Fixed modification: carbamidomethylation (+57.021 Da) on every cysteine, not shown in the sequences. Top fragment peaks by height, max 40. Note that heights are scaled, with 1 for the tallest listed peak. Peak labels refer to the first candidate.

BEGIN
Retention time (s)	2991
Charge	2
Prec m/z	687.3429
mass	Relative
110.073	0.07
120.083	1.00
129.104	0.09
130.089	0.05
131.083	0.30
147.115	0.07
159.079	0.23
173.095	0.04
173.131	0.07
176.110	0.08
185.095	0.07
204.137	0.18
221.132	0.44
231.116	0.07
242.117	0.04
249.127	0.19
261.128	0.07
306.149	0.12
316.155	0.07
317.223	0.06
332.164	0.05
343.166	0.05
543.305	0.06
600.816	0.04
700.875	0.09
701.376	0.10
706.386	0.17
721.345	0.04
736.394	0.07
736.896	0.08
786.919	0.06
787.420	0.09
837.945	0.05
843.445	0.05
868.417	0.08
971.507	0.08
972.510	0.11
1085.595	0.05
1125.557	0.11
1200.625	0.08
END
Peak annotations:
147.115,y1 +K
721.345,y6
868.417,y7 +F
1125.557,y10 +GSL
249.127,b2 +TF
306.149,b3 +G
129.104,y1-H2O
130.089,y1-NH3
231.116,b2-H2O
221.132,a2
120.083,F immonium
Ranking: {"TFGSLFDETQTK": 0.90}
PTMs: none
Monoisotopic mass: 1372.6511 Da
Precursor error: +14.7 ppm
Intensity explained: 47%
Cleavages seen: 5 of 11
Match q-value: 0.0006
Organism: Carnobacterium divergens
Measured neutral mass: 1372.671 Da

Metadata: Sample conditions: material: bacterial cells; medium: meat simulation medium; time: exponential growth phase. Proteolysis: trypsin. Which instrument and fragmentation? Q Exactive HF-X and HCD.